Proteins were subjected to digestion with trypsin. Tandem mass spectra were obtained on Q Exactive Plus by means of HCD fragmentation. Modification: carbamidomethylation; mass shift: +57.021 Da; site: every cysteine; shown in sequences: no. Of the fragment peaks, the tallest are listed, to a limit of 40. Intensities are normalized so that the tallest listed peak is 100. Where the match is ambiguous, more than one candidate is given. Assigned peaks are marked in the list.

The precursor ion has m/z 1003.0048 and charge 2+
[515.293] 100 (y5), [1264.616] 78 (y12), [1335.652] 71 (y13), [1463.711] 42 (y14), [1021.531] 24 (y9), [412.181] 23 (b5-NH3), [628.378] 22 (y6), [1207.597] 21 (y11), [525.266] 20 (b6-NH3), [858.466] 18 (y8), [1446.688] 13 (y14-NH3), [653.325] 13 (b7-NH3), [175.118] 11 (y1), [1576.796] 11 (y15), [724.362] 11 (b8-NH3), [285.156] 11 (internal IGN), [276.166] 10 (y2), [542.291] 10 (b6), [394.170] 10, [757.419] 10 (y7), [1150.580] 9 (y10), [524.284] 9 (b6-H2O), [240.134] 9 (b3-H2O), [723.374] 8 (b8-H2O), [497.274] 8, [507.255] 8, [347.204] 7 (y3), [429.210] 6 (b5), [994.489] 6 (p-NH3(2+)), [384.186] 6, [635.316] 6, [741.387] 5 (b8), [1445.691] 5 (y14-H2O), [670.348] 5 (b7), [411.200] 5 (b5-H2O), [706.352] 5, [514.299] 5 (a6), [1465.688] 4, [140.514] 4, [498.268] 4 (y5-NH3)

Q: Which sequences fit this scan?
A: GSIGNLQAGGEYTELPAATR
Conf.: 99%

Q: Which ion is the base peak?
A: m/z 515.293 corresponds to y5, i.e. the last 5 residues (PAATR), charge 1+.

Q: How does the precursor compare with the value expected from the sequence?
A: Using the theoretical m/z of 1003.0029, one obtains an error of +1.9 ppm.

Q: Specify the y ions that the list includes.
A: y1, y2, y3, y5, y6, y7, y8, y9, y10, y11, y12, y13, y14 and y15.